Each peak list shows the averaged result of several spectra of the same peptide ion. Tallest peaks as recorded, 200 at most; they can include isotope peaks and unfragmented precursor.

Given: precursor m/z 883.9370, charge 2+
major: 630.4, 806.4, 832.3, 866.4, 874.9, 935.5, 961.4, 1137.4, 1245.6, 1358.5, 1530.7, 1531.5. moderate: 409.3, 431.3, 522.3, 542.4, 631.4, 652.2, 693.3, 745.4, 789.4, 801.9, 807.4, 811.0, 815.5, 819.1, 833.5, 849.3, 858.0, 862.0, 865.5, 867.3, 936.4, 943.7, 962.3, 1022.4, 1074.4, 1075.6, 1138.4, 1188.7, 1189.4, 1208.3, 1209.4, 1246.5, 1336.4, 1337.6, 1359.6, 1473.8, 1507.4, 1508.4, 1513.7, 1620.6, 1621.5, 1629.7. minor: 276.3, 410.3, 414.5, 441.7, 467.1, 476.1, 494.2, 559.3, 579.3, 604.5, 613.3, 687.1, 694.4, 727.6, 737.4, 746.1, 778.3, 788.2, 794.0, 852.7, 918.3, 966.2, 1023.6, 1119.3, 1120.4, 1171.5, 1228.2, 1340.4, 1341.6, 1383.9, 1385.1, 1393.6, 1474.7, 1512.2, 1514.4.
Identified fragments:
1530.7	y15
630.4	y6
1531.5	y15 M+1
1137.4	b11
1245.6	y12
1358.5	y13
832.3	y8
961.4	y9
806.4	b8
874.9	p-H2O++
935.5	b9
1359.6	y13 M+1
1138.4	b11 M+1
1246.5	y12 M+1
409.3	b4
811.0	b16++
1336.4	b13
1074.4	y10
1188.7	y11
815.5	y16++ or y8-NH3
1208.3	b12
522.3	b5
1620.6	b16
936.4	b9 M+1
962.3	y9 M+1
807.4	b8 M+1
745.4	y7
693.3	b7
631.4	y6 M+1
431.3	y4
789.4	b8-NH3
1507.4	b15
1337.6	b13 M+1
1075.6	y10 M+1
1022.4	b10
1473.8	y14
1513.7	y15-NH3
1621.5	b16 M+1
1508.4	b15 M+1
542.4	y5-NH3
1209.4	b12 M+1
1629.7	y16
494.2	a5
1393.6	b14
918.3	b9-NH3
1120.4	b11-NH3
1341.6	y13-NH3
579.3	b6
737.4	y14++
778.3	a8
559.3	y5
276.3	b3-H2O
1474.7	y14 M+1
1023.6	b10 M+1
410.3	b4 M+1
694.4	b7 M+1
1171.5	y11-NH3
613.3	y6-NH3
Best candidate: HVGDLGNLESDAQGNIK
Probability correct: 0.99
Chemical formula: C73H119N23O28
Theoretical neutral mass: 1765.8595 Da
Explained intensity: 79%
Bonds covered: 16 of 16
Protein: Superoxide dismutase [Cu-Zn] (sod1, P28758)
Residues: 81-97
Taxon: Schizosaccharomyces pombe
Stretches of unproven order: none

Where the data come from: This one is from Schizosaccharomyces pombe. The data were collected using CID fragmentation. Fragment tolerance: 0.5 m/z.